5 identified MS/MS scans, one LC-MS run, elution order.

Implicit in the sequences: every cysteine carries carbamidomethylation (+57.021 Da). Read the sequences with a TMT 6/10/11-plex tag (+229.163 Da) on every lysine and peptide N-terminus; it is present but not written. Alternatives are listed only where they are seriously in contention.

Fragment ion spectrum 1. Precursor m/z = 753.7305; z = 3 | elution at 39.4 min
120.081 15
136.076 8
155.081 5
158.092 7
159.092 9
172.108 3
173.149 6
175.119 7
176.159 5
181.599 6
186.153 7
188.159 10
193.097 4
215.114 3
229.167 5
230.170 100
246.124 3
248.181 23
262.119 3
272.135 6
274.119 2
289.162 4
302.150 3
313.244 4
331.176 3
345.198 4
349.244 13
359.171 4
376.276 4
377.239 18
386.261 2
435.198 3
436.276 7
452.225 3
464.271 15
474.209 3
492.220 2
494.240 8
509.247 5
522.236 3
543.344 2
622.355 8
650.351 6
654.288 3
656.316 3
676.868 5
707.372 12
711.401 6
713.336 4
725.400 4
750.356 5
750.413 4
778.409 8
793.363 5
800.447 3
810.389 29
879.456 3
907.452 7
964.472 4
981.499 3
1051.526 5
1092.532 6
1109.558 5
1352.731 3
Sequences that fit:
- FSWGAEGQKPGFGYGGR [near certain, 99%]
Matched peaks:
y_1	175.119
y_3	289.162
y_4	452.225
y_5	509.247
y_6	656.316
y_7	713.336
y_8	810.389
y_11	1352.731
y_11(2+)	676.868
b_1	377.239
b_2	464.271
b_3	650.351
b_4	707.372
b_5	778.409
b_6	907.452
b_7	964.472
b_8	1092.532
b_9(2+)	725.400
y_1-17	158.092
y_2-17	215.114
y_3-17	272.135
y_4-17	435.198
y_5-17	492.220
y_8-17	793.363
a_1	349.244
a_2	436.276
a_3	622.355
a_5	750.413
a_6	879.456
int PG	155.081
int SW-28	246.124
int GFG	262.119
int SW	274.119
int PGF	302.150
int PGFG	359.171
int PGFGY	522.236
int GQK	543.344
F immonium	120.081
Y immonium	136.076
W immonium	159.092
whole tag	230.170

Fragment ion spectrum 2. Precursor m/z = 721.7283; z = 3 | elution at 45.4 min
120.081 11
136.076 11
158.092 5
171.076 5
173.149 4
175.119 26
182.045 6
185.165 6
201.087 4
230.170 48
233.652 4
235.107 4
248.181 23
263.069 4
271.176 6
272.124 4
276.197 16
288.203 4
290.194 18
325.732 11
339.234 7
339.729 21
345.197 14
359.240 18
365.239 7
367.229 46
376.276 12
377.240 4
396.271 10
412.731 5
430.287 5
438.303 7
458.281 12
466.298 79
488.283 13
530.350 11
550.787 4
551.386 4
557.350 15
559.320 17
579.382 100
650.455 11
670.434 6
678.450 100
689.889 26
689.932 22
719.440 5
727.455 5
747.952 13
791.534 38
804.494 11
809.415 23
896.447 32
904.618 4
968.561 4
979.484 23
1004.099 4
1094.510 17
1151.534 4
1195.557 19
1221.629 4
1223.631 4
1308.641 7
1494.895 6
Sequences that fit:
- HVLVILTDM(+15.99)SSYAEALR [near certain, 99%]
Matched peaks:
y_1	175.119
y_2	288.203
y_3	359.240
y_4	488.283
y_5	559.320
y_7	809.415
y_8	896.447
b_1	367.229
b_2	466.298
b_2(2+)	233.652
b_3	579.382
b_3(2+)	290.194
b_4	678.450
b_4(2+)	339.729
b_5	791.534
b_5(2+)	396.271
b_6	904.618
y_1-17	158.092
y_2-17	271.176
y_9-64	979.484
y_10-64	1094.510
y_11-64	1195.557
y_12-64	1308.641
a_1	339.234
a_2	438.303
a_3	551.386
a_4	650.455
int AE	201.087
int YA	235.107
int DM(+15.99)	263.069
int AEA	272.124
Y immonium	136.076
whole tag	230.170

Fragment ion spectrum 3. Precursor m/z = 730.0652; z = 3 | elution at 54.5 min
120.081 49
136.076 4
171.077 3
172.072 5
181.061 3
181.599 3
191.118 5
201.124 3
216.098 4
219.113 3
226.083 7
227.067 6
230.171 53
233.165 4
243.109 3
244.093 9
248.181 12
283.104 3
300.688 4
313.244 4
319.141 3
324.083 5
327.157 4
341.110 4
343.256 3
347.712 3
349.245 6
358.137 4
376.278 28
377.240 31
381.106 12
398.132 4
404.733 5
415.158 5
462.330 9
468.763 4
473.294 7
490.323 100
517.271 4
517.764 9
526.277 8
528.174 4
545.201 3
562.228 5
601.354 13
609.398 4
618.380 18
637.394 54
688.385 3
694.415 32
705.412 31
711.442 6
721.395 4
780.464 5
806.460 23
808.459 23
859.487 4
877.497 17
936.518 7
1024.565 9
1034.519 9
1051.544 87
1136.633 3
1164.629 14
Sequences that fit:
- FIFGNQDLFATSQNK [near certain, 99%]
Matched peaks:
y_1	376.278
y_3	618.380
y_4	705.412
y_5	806.460
y_6	877.497
y_7	1024.565
b_1	377.240
b_2	490.323
b_3	637.394
b_4	694.415
b_5	808.459
b_6	936.518
b_7	1051.544
b_8	1164.629
y_2-17	473.294
y_3-17	601.354
y_4-17	688.385
y_6-18	859.487
b_7-17	1034.519
a_1	349.245
a_2	462.330
a_3	609.398
a_5	780.464
a_8	1136.633
int GN	172.072
int FA-28	191.118
int SQ	216.098
int FA	219.113
int NQ	243.109
int QD	244.093
int FGN	319.141
int NQD	358.137
int GNQD	415.158
F immonium	120.081
whole tag	230.171

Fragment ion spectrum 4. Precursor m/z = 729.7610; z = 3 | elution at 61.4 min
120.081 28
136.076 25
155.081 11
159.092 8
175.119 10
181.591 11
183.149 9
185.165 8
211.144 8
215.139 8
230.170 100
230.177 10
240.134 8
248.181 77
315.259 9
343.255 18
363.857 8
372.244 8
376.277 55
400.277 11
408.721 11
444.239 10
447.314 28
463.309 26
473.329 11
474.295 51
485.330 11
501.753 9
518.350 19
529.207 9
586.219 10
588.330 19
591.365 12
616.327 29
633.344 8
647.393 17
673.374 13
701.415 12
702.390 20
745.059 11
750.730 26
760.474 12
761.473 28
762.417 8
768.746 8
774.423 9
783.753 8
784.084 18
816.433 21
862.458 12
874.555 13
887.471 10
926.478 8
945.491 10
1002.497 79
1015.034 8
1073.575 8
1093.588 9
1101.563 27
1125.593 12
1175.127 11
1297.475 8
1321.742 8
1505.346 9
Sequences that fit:
- IMPMNADVIVLGLQSK [near certain, 99%]
Matched peaks:
y_1	376.277
y_2	463.309
y_3	591.365
y_5	761.473
y_6	874.555
b_1	343.255
b_2	474.295
b_4	702.390
b_5	816.433
b_6	887.471
b_7	1002.497
b_8	1101.563
a_1	315.259
a_8	1073.575
int PMNAD	529.207
whole tag	230.170

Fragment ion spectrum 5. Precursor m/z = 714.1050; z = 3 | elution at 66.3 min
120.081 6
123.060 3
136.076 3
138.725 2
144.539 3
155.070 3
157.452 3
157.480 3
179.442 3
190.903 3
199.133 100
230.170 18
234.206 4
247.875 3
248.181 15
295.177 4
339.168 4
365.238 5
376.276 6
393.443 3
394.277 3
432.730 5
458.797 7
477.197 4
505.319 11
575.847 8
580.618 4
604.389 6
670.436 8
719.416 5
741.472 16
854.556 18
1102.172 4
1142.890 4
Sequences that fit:
- LLVDAILNQLVDVEK [near certain, 99%]
Matched peaks:
y_1	376.276
y_2	505.319
y_3	604.389
y_4	719.416
b_4	670.436
b_5	741.472
b_6	854.556
whole tag	230.170

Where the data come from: The sample originates from Rattus norvegicus. Brain proteomes of two parental rat strains and 29 HXB/BXH recombinant inbred strains were profiled by TMT-based proteomics to map genetic regulation of protein expression. Runs are fractions of pooled TMT-labelled samples, so individual strains are mixed within each run. Experimental condition: material: whole brain. The proteins were cleaved with trypsin. The instrument was Orbitrap Fusion, and the fragmentation method was HCD.